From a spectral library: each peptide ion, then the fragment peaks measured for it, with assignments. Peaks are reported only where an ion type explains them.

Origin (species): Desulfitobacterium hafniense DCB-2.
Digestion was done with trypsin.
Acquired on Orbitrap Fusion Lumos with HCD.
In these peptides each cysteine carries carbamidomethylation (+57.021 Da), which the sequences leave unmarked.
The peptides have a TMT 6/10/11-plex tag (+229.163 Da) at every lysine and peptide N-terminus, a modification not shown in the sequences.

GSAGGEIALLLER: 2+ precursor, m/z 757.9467
158.094 14 y1-NH3
175.120 97 y1
230.172 53 intact tag
287.137 15 y2-NH3
287.194 15 b1
346.232 15 a2
374.227 20 b2
400.222 14 y3-NH3
417.270 14 a3
445.265 12 b3
559.308 11 b5
660.358 19 a6
688.352 100 b6
801.437 40 b7
827.541 16 y7
872.474 79 b8
873.477 87 b8 M+1
985.559 37 b9
1070.630 11 y10
1098.644 14 b10
Probability: 0.99